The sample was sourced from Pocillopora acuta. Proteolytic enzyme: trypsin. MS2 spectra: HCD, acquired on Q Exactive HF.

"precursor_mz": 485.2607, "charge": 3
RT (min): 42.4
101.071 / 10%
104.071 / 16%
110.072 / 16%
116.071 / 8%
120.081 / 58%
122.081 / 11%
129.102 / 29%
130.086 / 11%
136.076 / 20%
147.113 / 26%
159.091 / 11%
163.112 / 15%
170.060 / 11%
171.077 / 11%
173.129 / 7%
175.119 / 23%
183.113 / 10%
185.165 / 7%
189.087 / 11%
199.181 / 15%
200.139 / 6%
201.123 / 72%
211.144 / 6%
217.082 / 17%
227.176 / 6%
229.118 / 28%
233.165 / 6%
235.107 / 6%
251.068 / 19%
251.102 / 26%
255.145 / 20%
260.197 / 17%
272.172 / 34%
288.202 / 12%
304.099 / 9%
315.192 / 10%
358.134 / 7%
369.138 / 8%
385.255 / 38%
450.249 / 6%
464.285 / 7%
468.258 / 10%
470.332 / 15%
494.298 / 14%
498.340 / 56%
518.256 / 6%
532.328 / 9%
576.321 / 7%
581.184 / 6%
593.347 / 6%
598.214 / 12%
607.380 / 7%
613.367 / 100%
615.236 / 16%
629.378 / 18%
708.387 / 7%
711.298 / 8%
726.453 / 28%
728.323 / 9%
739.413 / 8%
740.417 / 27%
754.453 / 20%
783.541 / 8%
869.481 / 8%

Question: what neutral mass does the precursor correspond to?
From (m/z − 1.00728) × 3 we get 1452.760 Da.

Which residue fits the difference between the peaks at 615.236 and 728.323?
They sit 113.087 apart, and that matches leucine or isoleucine (L/I) (residue mass 113.084).

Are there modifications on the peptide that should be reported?
No modification to report.

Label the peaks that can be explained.
  101.071 Q immonium
  175.119 y_1
  255.145 y_2-17
  272.172 y_2
  358.134 b_3
  385.255 y_3
  498.340 y_4
  598.214 b_6-17
  613.367 y_5
  615.236 b_6
  711.298 b_7-17
  726.453 y_6
  728.323 b_7

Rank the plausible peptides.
{"NDQGEALLDILPR": 0.99}